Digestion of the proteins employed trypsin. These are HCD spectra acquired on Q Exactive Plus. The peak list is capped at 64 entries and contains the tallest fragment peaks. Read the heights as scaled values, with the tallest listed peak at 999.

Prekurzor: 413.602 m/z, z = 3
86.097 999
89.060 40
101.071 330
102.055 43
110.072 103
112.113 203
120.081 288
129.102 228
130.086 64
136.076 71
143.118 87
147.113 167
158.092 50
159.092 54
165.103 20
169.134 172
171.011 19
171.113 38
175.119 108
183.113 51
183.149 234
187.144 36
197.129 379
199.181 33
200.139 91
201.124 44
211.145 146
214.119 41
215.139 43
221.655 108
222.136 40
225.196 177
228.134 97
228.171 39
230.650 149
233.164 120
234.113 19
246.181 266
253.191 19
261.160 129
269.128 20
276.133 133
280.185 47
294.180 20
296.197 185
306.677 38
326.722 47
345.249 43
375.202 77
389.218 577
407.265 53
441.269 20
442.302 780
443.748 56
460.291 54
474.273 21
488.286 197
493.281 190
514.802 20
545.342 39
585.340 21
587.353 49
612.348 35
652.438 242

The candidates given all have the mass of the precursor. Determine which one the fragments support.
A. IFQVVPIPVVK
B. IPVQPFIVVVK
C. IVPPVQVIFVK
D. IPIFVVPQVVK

A = IFQVVPIPVVK. Matched b and y fragment ions: 11 for A, 4 for B, 4 for C and 4 for D.

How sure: high, 99%
What each peak is:
86.097,imm L/I
101.071,imm Q
120.081,imm F
129.102,y1-H2O
130.086,y1-NH3
147.113,y1
169.134,int. VP-CO
183.149,int. PI-CO
197.129,int. VP
200.139,int. QV-CO
211.145,int. PI
221.655,y4(2+)
228.134,int. QV
228.171,y2-H2O
233.164,a2
246.181,y2
261.160,b2
276.133,int. FQ
296.197,int. VVP
326.722,y6(2+)
345.249,y3
375.202,int. FQV
389.218,b3
407.265,int. VPIP
442.302,y4
460.291,a4
474.273,int. FQVV
488.286,b4
587.353,b5
652.438,y6